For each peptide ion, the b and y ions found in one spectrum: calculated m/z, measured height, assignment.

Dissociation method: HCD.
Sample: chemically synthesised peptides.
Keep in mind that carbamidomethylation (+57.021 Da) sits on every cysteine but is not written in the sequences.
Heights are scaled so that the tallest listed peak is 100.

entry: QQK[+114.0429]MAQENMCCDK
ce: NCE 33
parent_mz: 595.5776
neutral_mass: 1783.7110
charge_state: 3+
mz_array: [147.113,257.124,262.140,351.174,422.170,499.262,582.201,701.340,713.242,827.284,956.327,1084.386]
intensity_array: [16,10,18,7,36,6,100,8,60,74,61,8]
assignment: ["y1","b2","y2","b5^2+","y3","b3","y4","b5","y5","y6","y7","y8"]

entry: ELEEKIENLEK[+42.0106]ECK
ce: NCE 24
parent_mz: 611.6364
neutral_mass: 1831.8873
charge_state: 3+
mz_array: [147.113,243.134,303.649,307.143,368.171,372.177,424.713,436.186,481.734,493.245,546.255,602.798,606.292,614.309,629.314,666.845,731.366,735.334,795.888,848.418,852.430,871.441,962.461,985.484,1091.504,1204.588,1227.610]
intensity_array: [7,16,9,16,11,3,21,20,10,2,3,5,91,4,2,28,45,93,100,21,7,3,26,7,5,3,3]
assignment: ["y1","b2","y4^2+","y2","y5^2+","b3","y6^2+","y3","y7^2+","b8^2+","y8^2+","y9^2+","y4","b10^2+","b5","y10^2+","y11^2+","y5","y12^2+","y6","y13^2+","b7","y7","b8","y8","y9","b10"]

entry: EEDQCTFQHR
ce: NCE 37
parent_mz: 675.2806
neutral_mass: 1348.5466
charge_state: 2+
mz_array: [175.119,259.092,312.178,344.680,374.119,424.695,440.236,502.178,546.238,587.305,688.353,848.383,976.442,1091.469]
intensity_array: [64,12,64,3,5,8,49,3,3,69,91,100,30,38]
assignment: ["y1","b2","y2","y5^2+","b3","y6^2+","y3","b4","y8^2+","y4","y5","y6","y7","y8"]